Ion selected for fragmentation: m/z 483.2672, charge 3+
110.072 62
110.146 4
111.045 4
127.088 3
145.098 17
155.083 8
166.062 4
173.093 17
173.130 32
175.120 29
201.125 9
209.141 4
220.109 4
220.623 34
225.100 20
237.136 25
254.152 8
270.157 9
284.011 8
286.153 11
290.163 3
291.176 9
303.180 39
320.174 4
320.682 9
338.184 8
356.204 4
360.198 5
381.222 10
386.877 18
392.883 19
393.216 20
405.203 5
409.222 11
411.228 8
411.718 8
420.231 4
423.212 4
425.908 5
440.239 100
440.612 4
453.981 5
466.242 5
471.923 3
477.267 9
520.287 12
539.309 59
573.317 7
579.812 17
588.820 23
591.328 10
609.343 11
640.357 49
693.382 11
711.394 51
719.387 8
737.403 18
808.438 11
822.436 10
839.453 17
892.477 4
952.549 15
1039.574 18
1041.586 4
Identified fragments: 175.120 [y1 +R] | 303.180 [y2 +Q] | 440.239 [y3 +H] | 220.623 [y3^2+] | 539.309 [y4 +V] | 270.157 [y4^2+] | 640.357 [y5 +T] | 320.682 [y5^2+] | 711.394 [y6 +A] | 356.204 [y6^2+] | 839.453 [y7 +Q] | 420.231 [y7^2+] | 1039.574 [y9 +SL] | 520.287 [y9^2+] | 588.820 [y10^2+ +H] | 392.883 [y10^3+] | 425.908 [y11^3+ +V] | 173.093 [b2 +AT] | 409.222 [b4 +VH] | 609.343 [b6 +SL] | 737.403 [b7 +Q] | 808.438 [b8 +A] | 573.317 [b11^2+ +TVH] | 286.153 [y2-NH3] | 423.212 [y3-NH3] | 693.382 [y6-H2O] | 411.228 [y7-H2O^2+] | 411.718 [y7-NH3^2+] | 579.812 [y10-H2O^2+] | 155.083 [b2-H2O] | 254.152 [b3-H2O] | 591.328 [b6-H2O] | 719.387 [b7-H2O] | 360.198 [b7-H2O^2+] | 145.098 [a2] | 477.267 [parent-H2O^3+] | 173.130 [TV-CO internal] | 201.125 [TV internal] | 209.141 [VH-CO internal] | 225.100 [HS internal] | 237.136 [VH internal] | 320.174 [TVH-H2O internal] | 338.184 [TVH internal] | 466.242 [HSLQ internal] | 110.072 [immonium H] | 393.216 [y10^3+ isotope]
Ranking:
* ATVHSLQATVHQR (99%)
Modified residues: none | Molecular formula: C61H102N22O19 | Calculated monoisotopic mass: 1446.7692 Da | Explained intensity: 88% | Cleavages seen: 10 of 12 | Source protein: Vimentin-type intermediate filament-associated coiled-coil protein (VMAC, Q2NL98) | Position in protein: 78-90 | Stretches of unproven order: A1-T2, S5-L6

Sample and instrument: Taxonomy: Homo sapiens. How were the ions fragmented? By HCD.